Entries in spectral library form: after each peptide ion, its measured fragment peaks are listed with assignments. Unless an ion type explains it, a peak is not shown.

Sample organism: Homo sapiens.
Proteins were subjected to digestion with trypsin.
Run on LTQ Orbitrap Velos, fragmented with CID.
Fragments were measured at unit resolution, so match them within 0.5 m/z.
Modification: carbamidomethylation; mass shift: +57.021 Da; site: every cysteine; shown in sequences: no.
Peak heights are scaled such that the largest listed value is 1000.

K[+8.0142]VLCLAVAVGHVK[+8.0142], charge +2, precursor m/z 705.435
448.27; 373 "y4"
547.33; 316 "y5"
618.22; 958 "y6"
619.39; 257 "y6 isotope"
717.27; 438 "y7"
788.46; 980 "y8"
789.36; 430 "y8 isotope"
792.48; 318 "b7"
863.54; 268 "b8"
901.56; 723 "y9"
902.66; 272 "y9 isotope"
962.55; 335 "b9"
1019.54; 446 "b10"
1020.59; 250 "b10 isotope"
1061.49; 518 "y10"
1062.57; 347 "y10 isotope"
1174.66; 1000 "y11"
1175.65; 498 "y11 isotope"
Chance of being right: 99%

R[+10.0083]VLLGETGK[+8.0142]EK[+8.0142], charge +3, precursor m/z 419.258
289.78; 531 "y5++"
293.26; 241 "y8+++"
339.64; 184 "b6++"
379.29; 960 "b3"
380.24; 235 "b3 isotope"
382.67; 248 "y7++"
390.34; 298 "b7++"
477.23; 792 "y4"
478.37; 289 "y4 isotope"
492.31; 862 "b4"
493.32; 199 "b4 isotope"
542.34; 342 "b10-H2O++"
549.31; 736 "b5"
550.43; 332 "b5 isotope"
578.32; 1000 "y5"
579.26; 265 "y5 isotope"
678.34; 491 "b6"
679.36; 214 "b6 isotope"
764.36; 229 "y7"
Chance of being right: 99%

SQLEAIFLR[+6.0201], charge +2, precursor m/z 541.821
181.05; 76 "y1"
199.12; 85 "b2-NH3"
216.06; 332 "b2"
294.28; 81 "y2"
329.22; 144 "b3"
440.31; 77 "b4-H2O"
441.26; 568 "y3"
442.21; 97 "y3 isotope"
458.22; 97 "b4"
511.25; 121 "b5-H2O"
554.28; 351 "y4"
555.28; 108 "y4 isotope"
625.34; 651 "y5"
626.35; 111 "y5 isotope"
642.18; 115 "b6"
754.42; 620 "y6"
755.42; 212 "y6 isotope"
867.51; 1000 "y7"
868.47; 277 "y7 isotope"
Chance of being right: 99%

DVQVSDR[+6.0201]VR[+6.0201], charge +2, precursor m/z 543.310
436.49; 255 "y7++"
442.37; 209 "y3"
644.31; 914 "y5"
645.32; 277 "y5 isotope"
743.44; 662 "y6"
744.48; 213 "y6 isotope"
871.43; 1000 "y7"
872.43; 361 "y7 isotope"
Chance of being right: 98%

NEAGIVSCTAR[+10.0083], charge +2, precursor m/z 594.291
216.09; 34 "a2"
226.08; 60 "b2-H2O"
244.06; 123 "b2"
298.13; 41 "b3-NH3"
315.19; 114 "b3"
355.19; 59 "b4-NH3"
372.21; 104 "b4"
373.37; 34 "b4 isotope"
468.20; 83 "b5-NH3"
485.17; 178 "b5"
486.18; 55 "b5 isotope"
517.17; 132 "y4"
567.20; 69 "b6-NH3"
604.21; 438 "y5"
605.21; 82 "y5 isotope"
703.33; 1000 "y6"
704.30; 245 "y6 isotope"
816.37; 93 "y7"
873.38; 371 "y8"
874.38; 103 "y8 isotope"
944.36; 289 "y9"
945.41; 117 "y9 isotope"
Chance of being right: 99%